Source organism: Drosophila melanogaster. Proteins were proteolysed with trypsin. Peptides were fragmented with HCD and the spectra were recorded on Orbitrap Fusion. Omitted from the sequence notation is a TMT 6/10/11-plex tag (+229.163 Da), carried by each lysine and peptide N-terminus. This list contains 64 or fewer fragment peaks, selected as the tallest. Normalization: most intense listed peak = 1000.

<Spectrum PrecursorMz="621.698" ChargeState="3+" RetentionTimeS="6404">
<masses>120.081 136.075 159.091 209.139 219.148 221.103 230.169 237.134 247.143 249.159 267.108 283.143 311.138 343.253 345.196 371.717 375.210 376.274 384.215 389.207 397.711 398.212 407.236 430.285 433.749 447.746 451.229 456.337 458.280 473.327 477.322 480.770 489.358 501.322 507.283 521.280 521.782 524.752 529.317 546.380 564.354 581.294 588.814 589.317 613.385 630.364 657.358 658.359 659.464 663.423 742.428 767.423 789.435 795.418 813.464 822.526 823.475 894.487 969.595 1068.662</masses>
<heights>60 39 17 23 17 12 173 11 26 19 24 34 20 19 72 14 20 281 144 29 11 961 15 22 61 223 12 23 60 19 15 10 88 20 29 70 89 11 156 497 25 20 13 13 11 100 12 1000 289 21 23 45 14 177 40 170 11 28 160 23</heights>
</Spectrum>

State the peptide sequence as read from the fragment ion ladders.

The 3+ precursor ion, m/z 621.698, has neutral mass 1862.072 Da.

y fragments, read from the C-terminus, starting with one water and one proton (19.018):
y1 376.274: +357.256 = K(+229.16)
y2 489.358: +113.084 = L/I
y3 546.380: +57.022 = G
y4 659.464: +113.084 = L/I
y5 822.526: +163.062 = Y
y6 969.595: +147.069 = F
y7 1068.662: +99.067 = V
Step from the last y ion to MH+: 794.42 = a stretch that the mass alone does not identify

b-ion series, N-terminus onward, starting at 1.007 (a proton):
b1 345.196: +344.189 = D with the terminal +229.16
b2 458.280: +113.084 = L/I
b3 529.317: +71.037 = A
b4 658.359: +129.042 = E
b5 795.418: +137.059 = H
b6 894.487: +99.069 = V

The peptide that matches is DLAEHVFYLGLK, with a calculated mass of 1862.071 Da. The masses do not tell L from I, so that choice is not read from the ladders.

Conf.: confident, 99%
Peak annotations:
- 120.081: immonium F
- 136.075: immonium Y
- 209.139: internal HV-CO
- 219.148: internal VF-CO
- 230.169: intact tag
- 237.134: internal HV
- 247.143: internal VF
- 267.108: internal EH
- 283.143: internal FY-CO
- 311.138: internal FY
- 345.196: b1
- 376.274: y1
- 389.207: b5-H2O(2+)
- 398.212: b5(2+)
- 430.285: a2
- 447.746: b6(2+)
- 451.229: internal LAEH
- 458.280: b2
- 489.358: y2
- 501.322: a3
- 521.280: b7(2+)
- 521.782: b7(2+) iso1
- 529.317: b3
- 546.380: y3
- 630.364: a4
- 658.359: b4
- 659.464: y4
- 767.423: a5
- 795.418: b5
- 822.526: y5
- 894.487: b6
- 969.595: y6
- 1068.662: y7